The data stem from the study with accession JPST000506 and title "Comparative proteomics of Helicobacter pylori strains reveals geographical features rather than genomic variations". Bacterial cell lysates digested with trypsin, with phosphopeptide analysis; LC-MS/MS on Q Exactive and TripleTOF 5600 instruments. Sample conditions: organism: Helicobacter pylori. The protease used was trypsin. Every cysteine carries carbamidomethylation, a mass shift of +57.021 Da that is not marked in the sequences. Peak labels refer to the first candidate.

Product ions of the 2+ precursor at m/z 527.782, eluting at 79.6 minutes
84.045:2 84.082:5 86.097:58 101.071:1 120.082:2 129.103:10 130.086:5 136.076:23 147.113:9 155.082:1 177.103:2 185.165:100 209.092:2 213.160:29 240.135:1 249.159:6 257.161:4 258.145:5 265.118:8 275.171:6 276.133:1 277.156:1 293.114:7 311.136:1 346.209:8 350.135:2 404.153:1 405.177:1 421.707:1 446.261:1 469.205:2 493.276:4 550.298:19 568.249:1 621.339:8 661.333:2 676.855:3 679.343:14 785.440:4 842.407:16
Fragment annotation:
147.113 → y(1)
275.171 → y(2)
346.209 → y(3)
493.276 → y(4)
550.298 → y(5)
679.343 → y(6)
842.407 → y(7)
421.707 → y(7)^2
213.160 → b(2)
129.103 → y(1)-H2O
130.086 → y(1)-NH3
257.161 → y(2)-H2O
258.145 → y(2)-NH3
661.333 → y(6)-H2O
185.165 → a(2)
249.159 → int. IY-CO
265.118 → int. YE-CO
276.133 → int. GFA
277.156 → int. IY
293.114 → int. YE
350.135 → int. YEG
405.177 → int. EGFA
84.045 → immonium E-H2O
84.082 → immonium K-NH3
86.097 → immonium L/I
101.071 → immonium Q
120.082 → immonium F
136.076 → immonium Y
Candidate: VIYEGFAQK
Match probability: 50%
Other contenders: VLYEGFAQK (confidence 50%)
I/L variants: identical fragment masses.